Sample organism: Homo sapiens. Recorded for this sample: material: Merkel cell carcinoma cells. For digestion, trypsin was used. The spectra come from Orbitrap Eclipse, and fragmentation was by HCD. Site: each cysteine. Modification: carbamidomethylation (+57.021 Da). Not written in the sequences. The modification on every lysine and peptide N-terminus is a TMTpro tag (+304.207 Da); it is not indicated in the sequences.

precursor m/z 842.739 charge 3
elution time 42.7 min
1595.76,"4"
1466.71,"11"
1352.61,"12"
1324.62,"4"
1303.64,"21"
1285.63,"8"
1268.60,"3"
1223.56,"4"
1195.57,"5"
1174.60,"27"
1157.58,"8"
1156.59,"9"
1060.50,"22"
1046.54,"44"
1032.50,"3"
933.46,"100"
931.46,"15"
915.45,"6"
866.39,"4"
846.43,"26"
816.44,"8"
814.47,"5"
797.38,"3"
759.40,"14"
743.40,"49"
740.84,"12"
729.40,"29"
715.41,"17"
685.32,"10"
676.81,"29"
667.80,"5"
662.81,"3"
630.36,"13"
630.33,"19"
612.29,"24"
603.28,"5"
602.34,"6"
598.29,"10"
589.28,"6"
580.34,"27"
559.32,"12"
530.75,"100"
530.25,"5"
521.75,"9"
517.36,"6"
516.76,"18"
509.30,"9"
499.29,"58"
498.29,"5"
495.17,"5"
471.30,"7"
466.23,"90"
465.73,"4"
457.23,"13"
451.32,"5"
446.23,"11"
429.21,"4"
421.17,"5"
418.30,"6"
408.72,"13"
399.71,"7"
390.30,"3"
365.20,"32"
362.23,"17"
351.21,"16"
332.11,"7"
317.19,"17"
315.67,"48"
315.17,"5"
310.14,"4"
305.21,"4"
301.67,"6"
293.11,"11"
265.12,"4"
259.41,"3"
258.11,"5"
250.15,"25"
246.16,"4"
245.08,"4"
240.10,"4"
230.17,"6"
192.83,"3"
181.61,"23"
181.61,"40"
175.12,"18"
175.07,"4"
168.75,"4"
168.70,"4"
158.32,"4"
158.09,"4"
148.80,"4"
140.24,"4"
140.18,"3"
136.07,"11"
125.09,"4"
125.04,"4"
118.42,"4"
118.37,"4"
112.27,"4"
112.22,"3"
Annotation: 175.12 y1+; 246.16 y2+; 317.19 y3+; 446.23 y4+; 559.32 y5+; 630.36 y6+; 759.40 y7+; 846.43 y8+; 933.46 y9+; 1046.54 y10+; 1174.60 y11+; 1303.64 y12+; 1466.71 y13+; 1595.76 y14+; 362.23 b1+; 499.29 b2+; 250.15 b2++; 630.33 b3+; 315.67 b3++; 729.40 b4+; 365.20 b4++; 816.44 b5+; 408.72 b5++; 931.46 b6+; 466.23 b6++; 1060.50 b7+; 530.75 b7++; 1223.56 b8+; 612.29 b8++; 1352.61 b9+; 676.81 b9++; 740.84 b10++; 797.38 b11++; 158.09 y1-NH3+; 429.21 y4-NH3+; 915.45 y9-H2O+; 1156.59 y11-H2O+; 1157.58 y11-NH3+; 1285.63 y12-H2O+; 399.71 b5-H2O++; 457.23 b6-H2O++; 521.75 b7-H2O++; 603.28 b8-H2O++; 667.80 b9-H2O++; 471.30 a2+; 602.34 a3+; 1032.50 a7+; 1195.57 a8+; 1324.62 a9+; 175.07 int(SS); 240.10 int(EQ-H2O); 245.08 int(DE); 258.11 int(EQ); 265.12 int(EY-CO); 293.11 int(EY); 332.11 int(SDE); 421.17 int(YEQ); 495.17 int(SDEY); 136.07 Imm-Y; 305.21 cleaved tag
Peptide call: GHMVSDEYEQLSSEALEAAR (0.99)
Modifications: only the fixed ones; Formula: C100[13C]7H169N27[15N]2O39S; Share of listed intensity explained: 75%; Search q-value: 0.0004; Termini: one end was not made by the enzyme